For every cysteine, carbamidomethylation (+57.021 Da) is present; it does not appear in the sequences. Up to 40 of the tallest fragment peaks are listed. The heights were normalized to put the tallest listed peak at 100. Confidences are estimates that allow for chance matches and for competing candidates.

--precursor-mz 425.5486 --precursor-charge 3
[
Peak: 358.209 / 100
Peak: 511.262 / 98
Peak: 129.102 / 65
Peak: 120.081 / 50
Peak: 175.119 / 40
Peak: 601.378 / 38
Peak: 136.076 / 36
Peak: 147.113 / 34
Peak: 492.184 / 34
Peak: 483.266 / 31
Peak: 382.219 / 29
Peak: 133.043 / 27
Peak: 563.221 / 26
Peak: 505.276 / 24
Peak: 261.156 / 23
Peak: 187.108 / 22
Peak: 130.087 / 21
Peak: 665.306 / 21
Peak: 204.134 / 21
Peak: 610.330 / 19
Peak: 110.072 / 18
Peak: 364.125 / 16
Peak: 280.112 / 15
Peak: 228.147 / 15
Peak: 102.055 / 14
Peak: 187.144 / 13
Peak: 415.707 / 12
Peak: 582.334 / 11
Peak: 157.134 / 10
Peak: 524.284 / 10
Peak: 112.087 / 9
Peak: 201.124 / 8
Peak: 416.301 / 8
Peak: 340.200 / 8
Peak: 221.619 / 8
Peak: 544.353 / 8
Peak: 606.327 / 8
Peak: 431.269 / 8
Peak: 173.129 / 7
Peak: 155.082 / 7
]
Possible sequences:
#1 RAPGEVCFPGGK (0.99)
Modifications: only the fixed ones; Formula: C55H87N17O16S; Precursor mass error: +0.2 ppm; Share of listed intensity explained: 67%; Bond coverage: 9 of 11; Protein match: Peroxisomal coenzyme A diphosphatase NUDT7 (NUDT7, P0C024); Protein positions: 66-77; Order not shown by the fragments: R1-A2, P3-G4
Annotated peaks:
imm(E) 102.055
imm(R-NH3) 112.087
imm(F) 120.081
y1-H2O 129.102
y1-NH3 130.087
imm(C(cam)) 133.043
y1 147.113
int PG 155.082
y2-NH3 187.108
y2 204.134
b2 228.147
y3 261.156
y4-H2O 340.200
y4 358.209
b4 382.219
a5 483.266
y5 505.276
b5 511.262
a6 582.334
b6 610.330
y6 665.306

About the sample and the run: Taxon: Homo sapiens. Experimental condition: material: liver tissue; method: LC-MS/MS, Q Exactive HF. Protease for the digest: trypsin. Fragmentation by HCD.